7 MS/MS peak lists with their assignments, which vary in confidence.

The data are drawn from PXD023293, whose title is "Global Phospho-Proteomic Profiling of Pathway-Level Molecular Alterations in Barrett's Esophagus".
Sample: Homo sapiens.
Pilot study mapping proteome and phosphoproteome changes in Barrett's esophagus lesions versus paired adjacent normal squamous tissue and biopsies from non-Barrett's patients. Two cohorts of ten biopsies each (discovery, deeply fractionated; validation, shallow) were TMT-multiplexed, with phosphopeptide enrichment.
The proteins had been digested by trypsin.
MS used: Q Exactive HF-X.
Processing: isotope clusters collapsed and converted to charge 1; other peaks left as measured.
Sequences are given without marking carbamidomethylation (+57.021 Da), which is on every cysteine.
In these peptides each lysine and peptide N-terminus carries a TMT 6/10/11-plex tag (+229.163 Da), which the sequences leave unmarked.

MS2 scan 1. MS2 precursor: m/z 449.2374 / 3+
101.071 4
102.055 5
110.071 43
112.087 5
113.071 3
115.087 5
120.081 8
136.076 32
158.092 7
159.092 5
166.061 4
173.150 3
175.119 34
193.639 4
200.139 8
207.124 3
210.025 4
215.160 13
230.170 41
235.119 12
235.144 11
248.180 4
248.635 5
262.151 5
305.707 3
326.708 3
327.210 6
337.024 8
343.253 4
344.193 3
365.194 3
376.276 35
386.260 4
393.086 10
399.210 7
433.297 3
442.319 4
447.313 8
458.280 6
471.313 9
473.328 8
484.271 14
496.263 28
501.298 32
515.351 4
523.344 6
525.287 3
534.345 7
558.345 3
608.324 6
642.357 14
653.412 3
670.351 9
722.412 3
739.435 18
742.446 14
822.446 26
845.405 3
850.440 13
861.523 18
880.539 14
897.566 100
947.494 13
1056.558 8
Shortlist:
- LSSNRCHSR, probability 0.45
- another sequence or form, probability 0.55
Neutral mass: 1344.690 Da
Labelled peaks:
  110.07 imm. H
  112.09 imm. R-NH3
  158.09 y1-NH3
  175.12 y1
  230.17 intact tag
  262.15 y2
  343.25 b1
  399.21 y3
  947.49 b6

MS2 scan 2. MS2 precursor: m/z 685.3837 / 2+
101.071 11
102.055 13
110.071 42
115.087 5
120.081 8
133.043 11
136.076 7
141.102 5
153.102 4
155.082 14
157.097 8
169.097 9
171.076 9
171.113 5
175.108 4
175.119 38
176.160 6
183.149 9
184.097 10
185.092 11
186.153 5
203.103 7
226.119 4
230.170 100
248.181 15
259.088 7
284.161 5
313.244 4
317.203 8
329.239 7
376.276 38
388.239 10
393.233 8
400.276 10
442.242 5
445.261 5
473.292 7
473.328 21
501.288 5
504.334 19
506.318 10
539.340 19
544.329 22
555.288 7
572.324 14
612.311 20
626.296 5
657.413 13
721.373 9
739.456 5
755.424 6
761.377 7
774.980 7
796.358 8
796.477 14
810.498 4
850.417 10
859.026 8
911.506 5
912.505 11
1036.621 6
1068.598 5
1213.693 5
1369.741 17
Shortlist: unassigned
Neutral mass: 1368.753 Da

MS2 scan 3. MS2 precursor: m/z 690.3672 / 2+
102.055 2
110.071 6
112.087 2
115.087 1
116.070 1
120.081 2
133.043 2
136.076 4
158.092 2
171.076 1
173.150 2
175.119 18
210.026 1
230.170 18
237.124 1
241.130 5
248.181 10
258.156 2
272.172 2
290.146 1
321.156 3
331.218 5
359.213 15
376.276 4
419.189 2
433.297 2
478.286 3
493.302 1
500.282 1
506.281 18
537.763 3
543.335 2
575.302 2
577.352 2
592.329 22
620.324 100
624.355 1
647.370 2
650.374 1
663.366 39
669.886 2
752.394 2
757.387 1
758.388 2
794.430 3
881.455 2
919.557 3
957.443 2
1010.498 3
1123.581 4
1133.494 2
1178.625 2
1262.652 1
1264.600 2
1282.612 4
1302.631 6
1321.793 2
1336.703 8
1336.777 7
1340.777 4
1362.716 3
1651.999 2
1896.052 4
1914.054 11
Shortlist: not identified
Neutral mass: 1378.720 Da

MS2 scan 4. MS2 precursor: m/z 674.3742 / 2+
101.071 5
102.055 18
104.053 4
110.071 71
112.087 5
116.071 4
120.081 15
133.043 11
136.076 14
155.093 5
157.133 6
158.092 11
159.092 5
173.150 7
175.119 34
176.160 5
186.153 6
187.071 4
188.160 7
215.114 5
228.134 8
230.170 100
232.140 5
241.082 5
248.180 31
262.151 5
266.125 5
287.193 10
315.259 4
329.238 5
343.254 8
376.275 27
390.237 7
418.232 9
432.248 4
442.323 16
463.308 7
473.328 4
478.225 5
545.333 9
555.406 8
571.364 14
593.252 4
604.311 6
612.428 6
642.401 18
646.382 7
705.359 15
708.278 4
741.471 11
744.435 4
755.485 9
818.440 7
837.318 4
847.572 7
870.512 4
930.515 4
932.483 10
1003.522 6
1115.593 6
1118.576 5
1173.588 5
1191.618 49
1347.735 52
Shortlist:
- GMWTINAIGR, probability 0.99
Mods: only the fixed ones
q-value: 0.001
Neutral mass: 1346.734 Da
Labelled peaks:
  104.05 imm. M
  112.09 imm. R-NH3
  158.09 y1-NH3
  159.09 imm. W
  175.12 y1
  215.11 y2-NH3
  230.17 intact tag
  232.14 y2
  287.19 b1
  390.24 a2
  418.23 b2
  604.31 b3
  705.36 b4
  744.44 y7
  818.44 b5
  930.52 y8
  932.48 b6
  1003.52 b7
  1347.74 precursor

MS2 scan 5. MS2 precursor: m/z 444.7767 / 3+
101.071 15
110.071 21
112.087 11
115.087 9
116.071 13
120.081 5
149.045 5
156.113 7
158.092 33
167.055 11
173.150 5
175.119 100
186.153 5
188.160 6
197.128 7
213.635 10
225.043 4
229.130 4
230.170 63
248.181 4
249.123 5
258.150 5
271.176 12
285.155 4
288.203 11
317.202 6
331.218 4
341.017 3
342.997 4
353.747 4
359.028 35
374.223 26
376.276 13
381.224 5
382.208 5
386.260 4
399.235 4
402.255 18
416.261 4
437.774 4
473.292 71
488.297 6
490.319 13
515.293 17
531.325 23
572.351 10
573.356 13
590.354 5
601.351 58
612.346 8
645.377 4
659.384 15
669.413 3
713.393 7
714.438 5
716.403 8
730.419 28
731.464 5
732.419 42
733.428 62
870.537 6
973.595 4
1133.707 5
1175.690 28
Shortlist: no confident match
Neutral mass: 1331.308 Da

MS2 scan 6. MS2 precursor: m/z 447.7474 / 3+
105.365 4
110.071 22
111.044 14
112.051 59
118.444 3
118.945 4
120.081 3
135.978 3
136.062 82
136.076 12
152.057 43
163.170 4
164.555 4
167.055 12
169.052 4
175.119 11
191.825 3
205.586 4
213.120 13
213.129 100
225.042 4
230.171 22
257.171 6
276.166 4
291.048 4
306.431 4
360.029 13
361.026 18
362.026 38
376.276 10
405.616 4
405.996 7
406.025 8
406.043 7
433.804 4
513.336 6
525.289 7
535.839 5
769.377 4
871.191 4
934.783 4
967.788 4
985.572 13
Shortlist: unidentified
Neutral mass: 1340.220 Da

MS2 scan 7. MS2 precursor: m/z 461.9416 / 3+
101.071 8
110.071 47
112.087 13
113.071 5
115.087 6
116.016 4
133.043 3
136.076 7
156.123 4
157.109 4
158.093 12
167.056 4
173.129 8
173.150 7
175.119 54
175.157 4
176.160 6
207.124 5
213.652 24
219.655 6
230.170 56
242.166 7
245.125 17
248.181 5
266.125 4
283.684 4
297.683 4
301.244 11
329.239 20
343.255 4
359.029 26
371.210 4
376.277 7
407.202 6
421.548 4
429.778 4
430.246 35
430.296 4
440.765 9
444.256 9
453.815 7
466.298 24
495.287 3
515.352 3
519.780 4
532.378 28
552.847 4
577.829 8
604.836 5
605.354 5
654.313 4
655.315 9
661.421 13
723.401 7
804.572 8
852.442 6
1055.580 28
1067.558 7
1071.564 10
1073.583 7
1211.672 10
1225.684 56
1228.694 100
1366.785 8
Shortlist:
- VHQEEKR, probability 0.90
Mods: only the fixed ones
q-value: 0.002
Neutral mass: 1382.803 Da
Labelled peaks:
  101.07 imm. Q
  110.07 imm. H
  112.09 imm. R-NH3
  157.11 y1-H2O
  158.09 y1-NH3
  175.12 y1
  230.17 intact tag
  297.68 b3 2+
  301.24 a1
  329.24 b1
  466.30 b2
  515.35 y2-NH3
  519.78 y6-NH3 2+
  532.38 y2
  605.35 b6 2+
  661.42 y3
  723.40 b4
  852.44 b5
  1055.58 y6